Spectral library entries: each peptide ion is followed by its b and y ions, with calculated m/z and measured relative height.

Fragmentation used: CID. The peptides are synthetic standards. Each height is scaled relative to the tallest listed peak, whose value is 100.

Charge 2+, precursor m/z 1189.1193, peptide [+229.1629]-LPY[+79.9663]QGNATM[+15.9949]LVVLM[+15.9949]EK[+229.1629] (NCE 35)
343.254 = 32 = b1
376.276 = 18 = y1
505.318 = 21 = y2
652.354 = 20 = y3
683.337 = 6 = b3
698.393 = 4 = y10^2
765.438 = 44 = y4
811.395 = 16 = b4
847.955 = 4 = y13^2
864.506 = 47 = y5
868.417 = 12 = b5
963.575 = 27 = y6
969.469 = 14 = y14^2
982.460 = 18 = b6
1017.996 = 100 = y15^2
1053.497 = 19 = b7
1076.659 = 53 = y7
1154.544 = 9 = b8
1223.694 = 7 = y8
1301.580 = 6 = b9
1324.742 = 10 = y9
1395.779 = 7 = y10
1414.664 = 13 = b10
1509.822 = 6 = y11
1513.732 = 30 = b11
1566.843 = 13 = y12
1612.801 = 29 = b12
1694.902 = 5 = y13
1725.885 = 16 = b13
1872.920 = 11 = b14
1937.932 = 14 = y14

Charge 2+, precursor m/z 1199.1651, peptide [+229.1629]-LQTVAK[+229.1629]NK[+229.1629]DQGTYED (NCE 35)
343.254 = 2 = b1
471.313 = 4 = b2
572.361 = 5 = b3
584.220 = 1 = y5
592.785 = 1 = y8^2
607.387 = 1 = b7^2
671.429 = 7 = b4
712.278 = 3 = y6
742.466 = 5 = b5
786.016 = 10 = b8^2
827.305 = 4 = y7
828.436 = 3 = y10^2
843.529 = 100 = b9^2
863.954 = 2 = y11^2
907.559 = 18 = b10^2
913.488 = 3 = y12^2
936.070 = 8 = b11^2
964.012 = 9 = y13^2
986.593 = 8 = b12^2
1028.042 = 5 = y14^2
1068.125 = 12 = b13^2
1099.724 = 12 = b6
1132.646 = 53 = b14^2
1184.563 = 2 = y8
1213.767 = 3 = b7
1298.606 = 7 = y9
1571.025 = 1 = b8
1655.864 = 4 = y10
1686.052 = 9 = b9
1726.901 = 6 = y11
1825.970 = 2 = y12
1927.017 = 2 = y13

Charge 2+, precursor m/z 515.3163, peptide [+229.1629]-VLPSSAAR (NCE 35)
175.119 = 23 = y1
246.156 = 2 = y2
317.193 = 4 = y3
329.239 = 67 = b1
404.225 = 4 = y4
442.323 = 84 = b2
491.257 = 10 = y5
539.375 = 2 = b3
588.310 = 97 = y6
626.407 = 10 = b4
701.394 = 100 = y7
713.440 = 22 = b5
784.477 = 45 = b6
855.514 = 49 = b7

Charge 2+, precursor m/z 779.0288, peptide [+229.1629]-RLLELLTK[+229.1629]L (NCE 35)
386.271 = 14 = b1
484.329 = 1 = b6^2
489.360 = 13 = y2
499.355 = 5 = b2
529.855 = 2 = y7^2
534.853 = 10 = b7^2
586.397 = 2 = y8^2
590.407 = 24 = y3
612.439 = 11 = b3
703.492 = 16 = y4
713.482 = 100 = b8^2
741.482 = 46 = b4
816.576 = 44 = y5
854.566 = 7 = b5
945.618 = 9 = y6
967.650 = 12 = b6
1058.702 = 12 = y7
1068.698 = 7 = b7
1171.786 = 29 = y8

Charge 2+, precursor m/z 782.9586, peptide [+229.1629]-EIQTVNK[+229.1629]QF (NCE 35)
359.213 = 23 = b1
472.297 = 17 = b2
547.314 = 1 = y7^2
600.355 = 19 = b3
636.390 = 43 = b7^2
651.403 = 12 = y3
700.419 = 100 = b8^2
701.403 = 36 = b4
765.446 = 58 = y4
800.472 = 10 = b5
864.514 = 10 = y5
914.514 = 6 = b6
965.562 = 17 = y6
1093.620 = 14 = y7
1206.704 = 16 = y8

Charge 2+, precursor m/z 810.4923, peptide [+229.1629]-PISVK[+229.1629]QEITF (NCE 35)
440.307 = 9 = b2
492.336 = 7 = b5^2
497.792 = 1 = y6^2
509.261 = 2 = y4
527.339 = 8 = b3
556.366 = 19 = b6^2
620.887 = 72 = b7^2
626.407 = 6 = b4
637.319 = 1 = y5
647.384 = 1 = y9^2
677.429 = 100 = b8^2
727.953 = 98 = b9^2
983.665 = 4 = b5
994.577 = 11 = y6
1093.646 = 4 = y7
1111.724 = 1 = b6
1180.677 = 15 = y8
1240.767 = 1 = b7
1293.762 = 3 = y9
1353.851 = 1 = b8

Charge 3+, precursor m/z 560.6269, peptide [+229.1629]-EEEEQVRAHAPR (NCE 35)
175.119 = 6 = y1
240.638 = 4 = y4^2
272.172 = 11 = y2
276.156 = 5 = y5^2
343.209 = 13 = y3
354.207 = 2 = y6^2
359.213 = 12 = b1
403.741 = 5 = y7^2
467.770 = 63 = y8^2
480.268 = 18 = y4
488.255 = 27 = b2
532.291 = 100 = y9^2
565.288 = 9 = b7^2
596.813 = 18 = y10^2
600.807 = 10 = b8^2
617.298 = 45 = b3
661.334 = 33 = y11^2
669.336 = 50 = b9^2
704.855 = 73 = b10^2
707.406 = 1 = y6
746.341 = 40 = b4
753.381 = 31 = b11^2
874.399 = 14 = b5
973.468 = 4 = b6

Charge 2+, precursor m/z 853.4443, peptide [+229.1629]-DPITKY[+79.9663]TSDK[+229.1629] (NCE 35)
345.197 = 63 = b1
376.276 = 100 = y1
442.250 = 4 = b2
491.303 = 9 = y2
514.257 = 7 = b6^2
525.757 = 2 = y6^2
555.334 = 11 = b3
576.281 = 3 = y7^2
578.335 = 10 = y3
608.297 = 5 = b8^2
632.823 = 12 = y8^2
656.382 = 8 = b4
665.810 = 10 = b9^2
679.382 = 25 = y4
681.349 = 39 = y9^2
784.477 = 8 = b5
922.412 = 11 = y5
1027.506 = 7 = b6
1050.507 = 7 = y6
1128.554 = 3 = b7
1151.555 = 9 = y7
1215.586 = 24 = b8
1264.639 = 7 = y8
1330.613 = 40 = b9
1361.692 = 55 = y9